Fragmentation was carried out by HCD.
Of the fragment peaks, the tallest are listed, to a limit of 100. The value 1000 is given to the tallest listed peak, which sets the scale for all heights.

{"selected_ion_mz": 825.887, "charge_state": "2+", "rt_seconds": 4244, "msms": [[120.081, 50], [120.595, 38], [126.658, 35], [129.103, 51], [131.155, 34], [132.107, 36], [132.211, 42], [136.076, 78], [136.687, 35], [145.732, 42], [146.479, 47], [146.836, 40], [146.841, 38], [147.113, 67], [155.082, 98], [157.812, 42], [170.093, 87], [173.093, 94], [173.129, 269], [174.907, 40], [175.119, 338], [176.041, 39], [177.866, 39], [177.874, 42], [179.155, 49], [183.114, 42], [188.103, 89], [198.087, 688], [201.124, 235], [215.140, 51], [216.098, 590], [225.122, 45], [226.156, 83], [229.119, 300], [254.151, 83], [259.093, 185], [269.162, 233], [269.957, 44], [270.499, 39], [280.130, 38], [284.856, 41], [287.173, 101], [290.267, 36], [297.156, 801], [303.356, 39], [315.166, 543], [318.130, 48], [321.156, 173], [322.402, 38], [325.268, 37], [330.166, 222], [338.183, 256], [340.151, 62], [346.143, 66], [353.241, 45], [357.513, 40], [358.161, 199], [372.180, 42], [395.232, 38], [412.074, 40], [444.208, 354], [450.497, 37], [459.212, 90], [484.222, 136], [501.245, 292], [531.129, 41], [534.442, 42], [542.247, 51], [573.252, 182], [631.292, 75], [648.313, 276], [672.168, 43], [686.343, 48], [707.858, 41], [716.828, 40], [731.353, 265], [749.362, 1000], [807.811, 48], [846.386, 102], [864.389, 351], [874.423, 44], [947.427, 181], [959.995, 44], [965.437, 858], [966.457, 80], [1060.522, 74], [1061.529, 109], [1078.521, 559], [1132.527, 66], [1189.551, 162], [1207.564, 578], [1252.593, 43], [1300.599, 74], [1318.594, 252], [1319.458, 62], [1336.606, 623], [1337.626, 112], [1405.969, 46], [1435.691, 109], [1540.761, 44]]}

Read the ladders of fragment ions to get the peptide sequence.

From precursor m/z 825.887 and charge 2+, the neutral mass comes to 1649.759 Da.

y ions read from the C-terminal end; the starting point is water plus a proton (19.018):
y1 175.119: +156.101 = R
y2 338.183: +163.064 = Y
y3 501.245: +163.062 = Y
y4 648.313: +147.068 = F
y5 749.362: +101.049 = T
y6 864.389: +115.027 = D
y7 965.437: +101.048 = T
y8 1078.521: +113.084 = L/I
y9 1207.564: +129.043 = E
y10 1336.606: +129.042 = E
What remains between the final y ion and the whole peptide (MH+)? 314.16 = a gap, perhaps K + W

b ladder, read from the N-terminal end, beginning with a proton (1.007):
b2 216.098: +215.091 = a gap, perhaps N + T, or Q + S
b3 315.166: +99.068 = V
b4 444.208: +129.042 = E
b5 573.252: +129.044 = E

The steps fix <215.091>VEELTDTFYYR, where a mass stands for residues that they leave open. L is written for L/I.

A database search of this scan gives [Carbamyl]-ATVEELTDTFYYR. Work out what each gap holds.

215.091 Da is [Carbamyl]-AT, whose residues add up to 215.091.
The whole peptide comes to 1649.757 Da, against 1649.759 measured.

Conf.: 0.99
Peak assignments: 175.119 (y1) | 338.183 (y2) | 501.245 (y3) | 648.313 (y4) | 749.362 (y5) | 864.389 (y6) | 965.437 (y7) | 1078.521 (y8) | 1207.564 (y9) | 1336.606 (y10) | 216.098 (b2) | 315.166 (b3) | 444.208 (b4) | 573.252 (b5) | 321.156 (y2-NH3) | 484.222 (y3-NH3) | 631.292 (y4-NH3) | 731.353 (y5-H2O) | 846.386 (y6-H2O) | 947.427 (y7-H2O) | 1189.551 (y9-H2O) | 1318.594 (y10-H2O) | 198.087 (b2-H2O) | 297.156 (b3-H2O) | 1132.527 (b10-H2O) | 188.103 (a2) | 287.173 (a3) | 173.129 (int TV-CO) | 183.114 (int TV-H2O) | 201.124 (int TV) | 215.140 (int LT) | 229.119 (int VE) | 259.093 (int EE) | 318.130 (int TDT) | 330.166 (int TVE) | 340.151 (int VEE-H2O) | 358.161 (int VEE) | 372.180 (int EEL) | 459.212 (int TVEE) | 120.081 (F immonium) | 136.076 (Y immonium)